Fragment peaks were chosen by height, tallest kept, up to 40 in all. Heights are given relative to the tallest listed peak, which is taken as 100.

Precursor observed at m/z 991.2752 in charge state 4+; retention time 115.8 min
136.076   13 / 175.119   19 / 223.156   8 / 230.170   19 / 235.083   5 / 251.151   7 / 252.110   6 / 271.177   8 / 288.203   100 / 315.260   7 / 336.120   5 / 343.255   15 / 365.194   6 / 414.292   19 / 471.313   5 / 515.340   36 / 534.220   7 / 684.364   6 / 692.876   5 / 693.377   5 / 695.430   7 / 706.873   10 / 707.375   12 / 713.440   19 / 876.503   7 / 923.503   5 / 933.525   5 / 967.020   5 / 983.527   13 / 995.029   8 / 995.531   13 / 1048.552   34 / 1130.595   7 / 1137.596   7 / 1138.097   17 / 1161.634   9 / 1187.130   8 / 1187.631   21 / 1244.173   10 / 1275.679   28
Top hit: (tmt)-LATPTYGDLNHLVSATM(ox)SGVTTSLRFPGQLNADLR (90%)
Chemical formula: C170[13C]4H282N47[15N]O55S
Calculated mass: 3961.0570 Da
Cleavages seen: 15 of 34
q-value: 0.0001
Order not shown by the fragments: P4-T5, L12-V20, T21-R25, P27-D33
Ion assignments: 175.119 = y1 | 288.203 = y2 | 983.527 = y9 | 1130.595 = y10 | 343.255 = b1 | 414.292 = b2 | 515.340 = b3 | 713.440 = b5 | 876.503 = b6 | 933.525 = b7 | 1048.552 = b8 | 1161.634 = b9 | 1275.679 = b10 | 706.873 = b11++ | 1137.596 = b20++ | 271.177 = y2-NH3 | 684.364 = y6-NH3 | 695.430 = b5-H2O | 315.260 = a1 | 223.156 = internal-HL-CO | 251.151 = internal-HL | 252.110 = internal-NH | 336.120 = internal-YGD | 365.194 = internal-LNH | 534.220 = internal-PTYGD | 136.076 = imm. Y | 230.170 = tag ion | 707.375 = b11++ isotope | 1138.097 = b20++ isotope

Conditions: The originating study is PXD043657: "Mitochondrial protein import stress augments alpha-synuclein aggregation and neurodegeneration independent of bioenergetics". Species: Mus musculus. Recorded for this sample: material: spinal cord, Triton X-100 insoluble fraction; extract: 0.5% Triton X-100 insoluble fraction. Proteolysis was carried out with trypsin. Note that the instrument was Orbitrap Fusion Lumos.